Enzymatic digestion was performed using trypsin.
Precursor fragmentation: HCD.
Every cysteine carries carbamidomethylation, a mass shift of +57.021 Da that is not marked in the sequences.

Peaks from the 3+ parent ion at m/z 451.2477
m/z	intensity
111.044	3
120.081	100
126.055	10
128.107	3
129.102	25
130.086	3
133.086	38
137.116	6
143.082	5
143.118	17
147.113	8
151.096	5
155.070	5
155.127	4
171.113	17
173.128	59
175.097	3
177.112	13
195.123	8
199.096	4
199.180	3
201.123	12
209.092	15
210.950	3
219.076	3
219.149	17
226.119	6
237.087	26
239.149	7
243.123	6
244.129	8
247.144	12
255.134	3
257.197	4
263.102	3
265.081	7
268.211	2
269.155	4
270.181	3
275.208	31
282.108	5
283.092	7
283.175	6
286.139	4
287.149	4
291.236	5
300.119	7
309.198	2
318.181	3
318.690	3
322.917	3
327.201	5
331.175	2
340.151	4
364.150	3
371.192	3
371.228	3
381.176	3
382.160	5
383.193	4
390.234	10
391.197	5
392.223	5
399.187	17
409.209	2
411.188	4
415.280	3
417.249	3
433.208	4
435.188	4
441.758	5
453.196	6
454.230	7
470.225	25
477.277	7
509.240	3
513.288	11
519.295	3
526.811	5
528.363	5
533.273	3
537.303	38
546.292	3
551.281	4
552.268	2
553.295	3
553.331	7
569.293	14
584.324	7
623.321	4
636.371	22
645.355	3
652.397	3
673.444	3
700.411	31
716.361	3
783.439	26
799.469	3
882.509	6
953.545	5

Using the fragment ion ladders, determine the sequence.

The precursor appears at m/z 451.2477 with charge 3+; its neutral mass is 1350.721 Da.

y ladder as read from the C-terminus, with water plus a proton (19.018) as the base:
y1 147.113: +128.095 = K
y2 275.208: +128.095 = K
y3 390.234: +115.026 = D
y4 537.303: +147.069 = F
y5 636.371: +99.068 = V
y6 783.439: +147.068 = F
y7 882.509: +99.070 = V
y8 953.545: +71.036 = A
MH+ exceeds the last y ion by 398.18, corresponding to a gap, left open

Reading the b ions from the N-terminus, with a proton (1.007) as the start:
b? 300.119: +299.112 = a gap, left open
b? 399.187: +99.068 = V
b? 470.225: +71.038 = A
b? 569.293: +99.068 = V
b? 716.361: +147.068 = F

So far the sequence reads {299.112}VAVFVFDKK, with masses in place of the unread parts.

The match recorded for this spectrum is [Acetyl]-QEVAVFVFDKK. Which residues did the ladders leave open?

299.112 Da is [Acetyl]-QE, whose residues add up to 299.112.
Its calculated mass is 1350.718 Da, and the precursor gives 1350.721.

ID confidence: 99%
Identified fragments: 120.081 = imm F | 537.303 = y4 | 275.208 = y2 | 783.439 = y6 | 470.225 = b4 | 129.102 = y1-H2O | 636.371 = y5 | 399.187 = b3 | 143.118 = VA-CO internal | 171.113 = VA internal | 219.149 = VF-CO internal | 569.293 = b5 | 247.144 = VF internal | 390.234 = y3 | 244.129 = DK internal | 147.113 = y1 | 300.119 = b2 | 477.277 = y8^2 | 283.092 = b2-NH3 | 882.509 = y7 | 453.196 = b4-NH3 | 953.545 = y8 | 382.160 = b3-NH3 | 392.223 = y6^2 | 391.197 = FDK internal | 441.758 = y7^2 | 143.082 = a1 | 526.811 = y9^2 | 282.108 = b2-H2O | 551.281 = b5-H2O | 269.155 = y4^2 | 257.197 = y2-H2O | 381.176 = b3-H2O | 519.295 = y4-H2O | 130.086 = y1-NH3 | 318.181 = AVF internal | 270.181 = VAV internal | 371.192 = a3 | 263.102 = FD internal | 417.249 = VAVF internal | 509.240 = FVFD internal | 716.361 = b6 | 318.690 = y5^2 | 552.268 = b5-NH3